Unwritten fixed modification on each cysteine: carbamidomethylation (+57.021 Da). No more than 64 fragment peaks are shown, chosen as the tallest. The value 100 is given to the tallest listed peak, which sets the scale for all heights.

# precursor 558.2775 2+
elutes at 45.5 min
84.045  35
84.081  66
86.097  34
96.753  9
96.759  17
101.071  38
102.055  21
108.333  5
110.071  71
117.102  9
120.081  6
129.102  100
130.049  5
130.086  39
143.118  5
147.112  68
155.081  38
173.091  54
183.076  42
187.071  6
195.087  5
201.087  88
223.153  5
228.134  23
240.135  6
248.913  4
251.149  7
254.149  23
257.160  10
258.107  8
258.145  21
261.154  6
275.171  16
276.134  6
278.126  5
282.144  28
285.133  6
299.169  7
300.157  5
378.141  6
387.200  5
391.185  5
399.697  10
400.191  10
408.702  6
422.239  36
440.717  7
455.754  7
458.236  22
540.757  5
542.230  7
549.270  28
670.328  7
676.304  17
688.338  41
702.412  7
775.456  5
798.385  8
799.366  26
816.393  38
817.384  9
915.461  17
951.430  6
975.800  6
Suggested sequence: EAVQEHFQK
Probability: 99%
Modifications: none
Elemental formula: C49H74N14O16
Mass error: -0.2 ppm
Neutral mass: 1114.540 Da
Residues whose order the peaks leave open: E1-A2, E5-H6
Ion assignments:
129.102  y1-H2O+
201.087  b2+
110.071  immonium H
147.112  y1+
84.081  immonium K-NH3
173.091  a2+
183.076  b2-H2O+
688.338  y5+
130.086  y1-NH3+
816.393  y6+
101.071  immonium Q
422.239  y3+
84.045  immonium E-H2O
549.270  precursor-H2O++
282.144  b3-H2O+
799.366  y6-NH3+
228.134  int(VQ)
458.236  y7++
102.055  a1+
258.145  y2-NH3+
676.304  b6-H2O+
915.461  y7+
275.171  y2+
400.191  y6-NH3++
257.160  y2-H2O+
399.697  y6-H2O++
258.107  int(QE)
798.385  y6-H2O+
542.230  int(QEHF)
299.169  int(AVQ)
670.328  y5-H2O+
120.081  immonium F
951.430  b8-H2O+
285.133  int(HF)
276.134  int(FQ)
408.702  y6++
300.157  b3+

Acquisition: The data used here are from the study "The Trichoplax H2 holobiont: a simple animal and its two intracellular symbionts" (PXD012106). The sample analysed here came from Trichoplax sp. H2. The sample: material: whole animals. For digestion, trypsin was used. Acquisition: HCD on Q Exactive.